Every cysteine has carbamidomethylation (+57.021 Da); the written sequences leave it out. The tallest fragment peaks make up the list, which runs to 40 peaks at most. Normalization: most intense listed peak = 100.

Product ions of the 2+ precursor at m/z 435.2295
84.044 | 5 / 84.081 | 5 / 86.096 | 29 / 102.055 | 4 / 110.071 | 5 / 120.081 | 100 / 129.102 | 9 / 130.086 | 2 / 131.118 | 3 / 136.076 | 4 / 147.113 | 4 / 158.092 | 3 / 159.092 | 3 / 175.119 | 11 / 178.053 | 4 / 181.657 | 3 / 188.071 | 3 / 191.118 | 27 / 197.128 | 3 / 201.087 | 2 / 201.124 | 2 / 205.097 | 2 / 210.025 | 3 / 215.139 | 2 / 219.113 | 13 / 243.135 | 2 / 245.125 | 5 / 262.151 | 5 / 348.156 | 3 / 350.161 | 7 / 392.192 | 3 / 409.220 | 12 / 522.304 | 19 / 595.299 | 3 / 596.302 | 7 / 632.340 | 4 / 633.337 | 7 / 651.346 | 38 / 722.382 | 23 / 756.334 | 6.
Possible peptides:
#1 FAELFSR [almost certain]
Molecular formula: C41H60N10O11
Mass error: +0.2 ppm
Matched intensity: 79%
Bond coverage: 6 of 6
Protein: Signal-induced proliferation-associated 1-like protein 3 (Sipa1l3, G3X9J0)
Protein positions: 1765-1771
Species: Mus musculus
Measured neutral mass: 868.444 Da
Order not fixed by the main ion series: none
Ions assigned: immonium E-H2O = 84.044, immonium L/I = 86.096, immonium E = 102.055, immonium F = 120.081, y1-NH3 = 158.092, y1 = 175.119, a2 = 191.118, int. AE = 201.087, int. EL-CO = 215.139, b2 = 219.113, int. EL = 243.135, y2-NH3 = 245.125, y2 = 262.151, b3 = 348.156, y3-NH3 = 392.192, y3 = 409.220, y4 = 522.304, y5-H2O = 633.337, y5 = 651.346, y6 = 722.382

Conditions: Sample organism: Mus musculus. Protease used: trypsin. Instrument: Orbitrap Eclipse; fragmentation: HCD.